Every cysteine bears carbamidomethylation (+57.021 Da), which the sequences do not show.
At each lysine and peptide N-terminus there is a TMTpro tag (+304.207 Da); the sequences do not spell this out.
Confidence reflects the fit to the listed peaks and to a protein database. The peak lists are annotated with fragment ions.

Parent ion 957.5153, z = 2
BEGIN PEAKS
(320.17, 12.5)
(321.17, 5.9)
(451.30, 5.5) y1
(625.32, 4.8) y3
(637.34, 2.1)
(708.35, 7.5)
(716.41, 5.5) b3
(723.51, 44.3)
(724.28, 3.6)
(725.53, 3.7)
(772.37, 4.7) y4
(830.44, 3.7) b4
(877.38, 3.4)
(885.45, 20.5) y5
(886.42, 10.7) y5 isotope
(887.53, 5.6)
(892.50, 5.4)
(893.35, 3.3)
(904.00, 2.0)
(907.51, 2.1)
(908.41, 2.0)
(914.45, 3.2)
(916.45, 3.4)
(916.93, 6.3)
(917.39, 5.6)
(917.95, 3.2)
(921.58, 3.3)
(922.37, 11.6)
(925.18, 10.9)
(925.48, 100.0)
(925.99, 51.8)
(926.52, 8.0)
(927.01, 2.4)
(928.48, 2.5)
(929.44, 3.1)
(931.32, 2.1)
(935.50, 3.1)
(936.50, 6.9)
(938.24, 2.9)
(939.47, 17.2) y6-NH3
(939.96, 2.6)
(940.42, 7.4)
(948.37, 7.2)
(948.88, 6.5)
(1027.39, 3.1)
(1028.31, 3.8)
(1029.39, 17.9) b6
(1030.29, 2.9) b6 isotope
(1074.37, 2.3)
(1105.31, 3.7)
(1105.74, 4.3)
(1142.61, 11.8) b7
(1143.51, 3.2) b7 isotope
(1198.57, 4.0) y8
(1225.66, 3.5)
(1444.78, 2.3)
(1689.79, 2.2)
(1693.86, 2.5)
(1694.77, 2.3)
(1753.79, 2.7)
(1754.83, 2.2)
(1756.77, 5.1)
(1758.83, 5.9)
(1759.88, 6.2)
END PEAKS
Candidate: TFYNQAIM(ox)SSK
Estimated confidence: secure, 99%
Modifications: oxidation on M8; Formula: C73[13C]14H138N16[15N]4O25S; Calculated mass: 1913.0214 Da; Error: -2.8 ppm; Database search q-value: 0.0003

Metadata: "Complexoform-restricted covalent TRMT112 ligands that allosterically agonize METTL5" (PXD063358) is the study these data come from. Organism of origin: Homo sapiens. Recorded for this sample: strain: Ramos; material: cells; extract: streptavidin enrichment of probe-labelled proteins (protein-directed ABPP); method: TMT multiplex, MS3, Orbitrap; multiplexed conditions: DMSO or competitors FWG-1A, FWG-1B, FWG-2A, FWG-2B (50 µM, 3 h) followed by alkyne probes FWG-3A, FWG-3B, FWG-4A, FWG-4B (10 µM, 1 h); fraction: 09. Proteins were cut into peptides with trypsin. Fragmentation was carried out by CID. The fragment scans are low resolution (about ±0.5 m/z).